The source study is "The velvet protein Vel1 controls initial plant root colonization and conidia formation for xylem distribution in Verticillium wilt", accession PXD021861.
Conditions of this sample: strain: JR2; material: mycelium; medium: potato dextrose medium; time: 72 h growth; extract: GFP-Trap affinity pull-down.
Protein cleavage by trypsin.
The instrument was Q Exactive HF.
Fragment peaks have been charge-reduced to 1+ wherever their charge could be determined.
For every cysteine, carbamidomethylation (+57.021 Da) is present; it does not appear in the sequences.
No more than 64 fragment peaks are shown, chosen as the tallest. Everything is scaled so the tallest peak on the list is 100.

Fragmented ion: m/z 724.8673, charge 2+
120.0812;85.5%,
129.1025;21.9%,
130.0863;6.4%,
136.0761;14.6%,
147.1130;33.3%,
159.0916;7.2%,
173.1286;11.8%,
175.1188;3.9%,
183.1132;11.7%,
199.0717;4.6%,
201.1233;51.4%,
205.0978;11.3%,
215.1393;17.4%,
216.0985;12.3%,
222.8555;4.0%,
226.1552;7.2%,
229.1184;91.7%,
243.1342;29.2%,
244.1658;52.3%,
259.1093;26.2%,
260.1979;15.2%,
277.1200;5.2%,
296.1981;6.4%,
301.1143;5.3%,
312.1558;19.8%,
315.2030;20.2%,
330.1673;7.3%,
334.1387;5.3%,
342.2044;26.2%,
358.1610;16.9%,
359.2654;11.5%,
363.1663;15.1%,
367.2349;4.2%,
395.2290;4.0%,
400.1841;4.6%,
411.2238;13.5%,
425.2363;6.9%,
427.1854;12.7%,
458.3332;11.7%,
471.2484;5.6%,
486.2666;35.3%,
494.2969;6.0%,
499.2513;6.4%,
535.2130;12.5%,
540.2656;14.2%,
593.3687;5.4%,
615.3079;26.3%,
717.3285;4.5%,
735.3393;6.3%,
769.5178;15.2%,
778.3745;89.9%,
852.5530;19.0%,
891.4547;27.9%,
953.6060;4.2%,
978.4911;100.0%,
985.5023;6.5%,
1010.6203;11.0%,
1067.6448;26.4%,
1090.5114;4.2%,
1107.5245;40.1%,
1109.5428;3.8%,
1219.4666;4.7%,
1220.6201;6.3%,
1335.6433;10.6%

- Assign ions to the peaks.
  y1-H2O 129.1025, y1-NH3 130.0863, immonium Y 136.0761, y1 147.1130, a2 201.1233, int(LE-CO) 215.1393, y2-H2O 226.1552, b2 229.1184, int(LE) 243.1342, y2 244.1658, int(EGN) 301.1143, int(LES-H2O) 312.1558, y3 315.2030, int(LES) 330.1673, b3 342.2044, int(DLE) 358.1610, b4 471.2484, y5 486.2666, b5-H2O 540.2656, y6 615.3079, y7 778.3745, y8 891.4547, y9 978.4911, y10-NH3 1090.5114, y10 1107.5245, y11 1220.6201, y12 1335.6433

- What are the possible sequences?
  IDLESIYEGNAPK
Assignment confidence: 99%

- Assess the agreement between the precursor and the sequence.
  From the calculated m/z, 724.8670, an error of +0.4 ppm follows.

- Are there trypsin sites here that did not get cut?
  Zero missed sites.

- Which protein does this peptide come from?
  Coronin (VDGE_06551, A0A2J8EWV4), residues 392 to 404 (not unique: other genes encoding it, 1).

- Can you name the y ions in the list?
  y1, y2, y3, y5, y6, y7, y8, y9, y10, y11 and y12.